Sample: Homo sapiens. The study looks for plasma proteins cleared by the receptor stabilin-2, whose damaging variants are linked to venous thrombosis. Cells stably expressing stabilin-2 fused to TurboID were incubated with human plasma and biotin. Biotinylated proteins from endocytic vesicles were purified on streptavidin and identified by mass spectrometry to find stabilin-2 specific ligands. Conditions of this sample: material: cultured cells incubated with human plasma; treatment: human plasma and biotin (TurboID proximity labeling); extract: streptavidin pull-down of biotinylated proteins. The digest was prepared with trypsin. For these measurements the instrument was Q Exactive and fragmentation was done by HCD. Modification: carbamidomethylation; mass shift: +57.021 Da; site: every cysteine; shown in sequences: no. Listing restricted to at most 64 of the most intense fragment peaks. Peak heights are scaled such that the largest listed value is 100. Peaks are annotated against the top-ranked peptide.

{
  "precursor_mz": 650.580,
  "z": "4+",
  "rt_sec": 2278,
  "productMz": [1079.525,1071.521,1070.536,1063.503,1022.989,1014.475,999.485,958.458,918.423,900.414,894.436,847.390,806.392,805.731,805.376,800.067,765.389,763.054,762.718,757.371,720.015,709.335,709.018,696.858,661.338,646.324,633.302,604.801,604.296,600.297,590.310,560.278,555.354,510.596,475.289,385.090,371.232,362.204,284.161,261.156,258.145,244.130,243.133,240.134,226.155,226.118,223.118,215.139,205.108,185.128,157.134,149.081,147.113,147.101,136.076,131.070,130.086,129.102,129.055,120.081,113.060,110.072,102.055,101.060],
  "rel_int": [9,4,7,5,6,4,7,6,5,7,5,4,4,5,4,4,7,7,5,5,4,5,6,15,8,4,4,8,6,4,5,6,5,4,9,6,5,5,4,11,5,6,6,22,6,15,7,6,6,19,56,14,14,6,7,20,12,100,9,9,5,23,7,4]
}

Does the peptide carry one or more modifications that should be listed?
Modifications to report: none.

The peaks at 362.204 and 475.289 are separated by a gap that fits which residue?
Gap 113.085: leucine or isoleucine (L/I), residue mass 113.084.

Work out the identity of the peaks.
147.113 y1
261.156 y2
362.204 y3
475.289 y4
590.310 y5
604.801 y10^2
661.338 y11^2
696.858 y12^2
765.389 y13^2
510.596 y13^3
958.458 y16^2
1022.989 y17^2
1079.525 y18^2
720.015 y18^3
762.718 y19^3
805.731 y20^3
185.128 b2
555.354 b5
1070.536 b9
604.296 b10^2
709.018 b18^3
129.102 y1-H2O
130.086 y1-NH3
244.130 y2-NH3
1014.475 y17-NH3^2
157.134 a2
646.324 precursor-NH3^4
215.139 int(LT)
240.134 int(EK-H2O)
243.133 int(IE)
258.145 int(EK)
102.055 imm E
110.072 imm H
120.081 imm F
763.054 y19^3 M+1

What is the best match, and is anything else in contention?
AIEKLEEEQHALFARDEDLTNK
Match probability: 0.99

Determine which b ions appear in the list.
b2, b5, b9, b10 and b18.

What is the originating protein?
Isoform 4 of Inhibitor of nuclear factor kappa-B kinase-interacting protein (IKBIP, Q70UQ0-4), residues 237 to 258.